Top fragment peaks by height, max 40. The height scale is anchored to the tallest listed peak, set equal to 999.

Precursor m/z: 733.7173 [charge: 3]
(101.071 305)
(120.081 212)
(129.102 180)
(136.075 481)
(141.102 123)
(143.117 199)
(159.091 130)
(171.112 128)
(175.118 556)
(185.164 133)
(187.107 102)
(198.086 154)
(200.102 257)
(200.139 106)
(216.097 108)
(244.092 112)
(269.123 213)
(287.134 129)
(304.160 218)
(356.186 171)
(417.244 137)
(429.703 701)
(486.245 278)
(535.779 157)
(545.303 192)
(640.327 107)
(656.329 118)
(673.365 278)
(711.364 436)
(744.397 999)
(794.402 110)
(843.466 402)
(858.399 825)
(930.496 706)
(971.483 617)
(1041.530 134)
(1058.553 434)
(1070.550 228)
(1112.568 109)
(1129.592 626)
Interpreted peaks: 175.118 (y1), 304.160 (y2), 417.244 (y3), 545.303 (y4), 673.365 (y5), 744.397 (y6), 843.466 (y7), 930.496 (y8), 1058.553 (y9), 1129.592 (y10), 640.327 (b5), 711.364 (b6), 356.186 (b6^2), 858.399 (b7), 429.703 (b7^2), 971.483 (b8), 486.245 (b8^2), 1070.550 (b9), 535.779 (b9^2), 287.134 (y2-17), 656.329 (y5-17), 1041.530 (y9-17), 1112.568 (y10-17), 794.402 (b7-64), 143.117 (internal VA-28), 171.112 (internal VA), 187.107 (internal SV), 198.086 (internal QS-18), 200.102 (internal AQ), 216.097 (internal QS), 101.071 (immonium Q)
Putative peptide: (+57.02)-KPELDAM(+15.99)LVAQSVAQQLER - 0.40; KPE(+57.02)LDAM(+15.99)LVAQSVAQQLER - 0.15; KPELD(+57.02)AM(+15.99)LVAQSVAQQLER - 0.10
Localization is not certain.
Observed mass: 2198.130 Da

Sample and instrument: Proteins were subjected to digestion with trypsin. Instrument and fragmentation method: Q Exactive HF, HCD.